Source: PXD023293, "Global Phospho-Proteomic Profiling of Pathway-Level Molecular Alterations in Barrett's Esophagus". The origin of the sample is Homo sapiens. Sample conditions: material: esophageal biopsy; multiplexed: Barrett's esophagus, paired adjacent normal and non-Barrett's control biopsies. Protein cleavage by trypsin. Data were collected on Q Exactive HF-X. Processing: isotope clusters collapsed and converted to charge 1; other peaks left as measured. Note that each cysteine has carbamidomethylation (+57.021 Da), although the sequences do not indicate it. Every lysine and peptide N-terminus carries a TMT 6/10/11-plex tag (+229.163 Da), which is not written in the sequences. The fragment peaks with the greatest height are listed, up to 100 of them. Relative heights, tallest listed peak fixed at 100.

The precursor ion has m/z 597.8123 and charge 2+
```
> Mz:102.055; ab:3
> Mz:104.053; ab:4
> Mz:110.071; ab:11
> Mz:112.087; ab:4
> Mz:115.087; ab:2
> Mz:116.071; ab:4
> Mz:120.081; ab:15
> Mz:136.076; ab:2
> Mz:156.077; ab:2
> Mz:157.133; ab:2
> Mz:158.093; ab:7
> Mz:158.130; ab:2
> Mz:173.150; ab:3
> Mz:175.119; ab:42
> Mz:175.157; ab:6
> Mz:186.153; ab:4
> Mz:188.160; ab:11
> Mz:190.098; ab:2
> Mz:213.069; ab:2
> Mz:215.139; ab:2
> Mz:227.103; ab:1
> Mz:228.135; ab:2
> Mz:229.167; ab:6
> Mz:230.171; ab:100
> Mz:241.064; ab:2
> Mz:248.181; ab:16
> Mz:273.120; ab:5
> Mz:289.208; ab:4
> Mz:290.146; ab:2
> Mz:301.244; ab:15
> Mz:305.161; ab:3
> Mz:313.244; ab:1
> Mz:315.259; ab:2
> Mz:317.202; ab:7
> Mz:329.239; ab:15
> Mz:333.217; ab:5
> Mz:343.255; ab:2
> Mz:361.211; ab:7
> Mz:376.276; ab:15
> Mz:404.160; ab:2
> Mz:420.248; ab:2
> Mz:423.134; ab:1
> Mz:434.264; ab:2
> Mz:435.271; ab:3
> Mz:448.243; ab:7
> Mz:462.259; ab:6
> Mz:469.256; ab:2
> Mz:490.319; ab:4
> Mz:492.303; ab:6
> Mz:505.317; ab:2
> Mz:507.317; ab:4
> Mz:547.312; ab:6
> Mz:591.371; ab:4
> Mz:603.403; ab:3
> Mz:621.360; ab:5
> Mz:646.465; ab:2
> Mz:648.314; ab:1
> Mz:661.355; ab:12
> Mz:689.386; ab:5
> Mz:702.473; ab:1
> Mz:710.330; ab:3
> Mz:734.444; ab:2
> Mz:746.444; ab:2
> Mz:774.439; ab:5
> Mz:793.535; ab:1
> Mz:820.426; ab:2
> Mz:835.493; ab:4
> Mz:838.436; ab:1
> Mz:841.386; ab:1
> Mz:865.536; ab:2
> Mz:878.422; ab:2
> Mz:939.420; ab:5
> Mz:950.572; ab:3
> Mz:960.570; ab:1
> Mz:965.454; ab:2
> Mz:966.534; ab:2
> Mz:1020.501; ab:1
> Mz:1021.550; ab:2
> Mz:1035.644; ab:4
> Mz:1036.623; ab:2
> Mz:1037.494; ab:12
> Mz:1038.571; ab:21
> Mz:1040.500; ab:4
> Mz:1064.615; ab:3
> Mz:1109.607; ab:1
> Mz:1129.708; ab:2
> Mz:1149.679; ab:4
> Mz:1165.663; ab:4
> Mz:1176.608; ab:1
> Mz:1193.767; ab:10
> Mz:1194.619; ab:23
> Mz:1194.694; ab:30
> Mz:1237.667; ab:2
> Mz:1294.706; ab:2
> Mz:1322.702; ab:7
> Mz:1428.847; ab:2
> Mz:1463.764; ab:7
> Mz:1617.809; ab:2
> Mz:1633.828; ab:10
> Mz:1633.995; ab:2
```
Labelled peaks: {"175.12": "y1", "290.15": "y2", "648.31": "y5", "878.42": "y7", "317.20": "b1", "448.24": "b2", "547.31": "b3", "661.36": "b4", "774.44": "b5", "1020.50": "b7", "158.09": "y1-NH3", "273.12": "y2-NH3", "404.16": "y3-NH3", "289.21": "a1", "420.25": "a2", "746.44": "a5", "1194.62": "precursor", "104.05": "imm. M", "112.09": "imm. R-NH3", "230.17": "cleaved tag"}
Suggested sequence: SMVNLMDR (very high, 99%)
Mods: only the fixed ones
Chemical formula: C46[13C]4H88N13[15N]O15S2
Theoretical neutral mass: 1193.6100 Da
Precursor mass error: +0.1 ppm
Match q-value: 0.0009
Source protein: Calpain-1 catalytic subunit (CAPN1, P07384)
Position in protein: 592-599
Species: Homo sapiens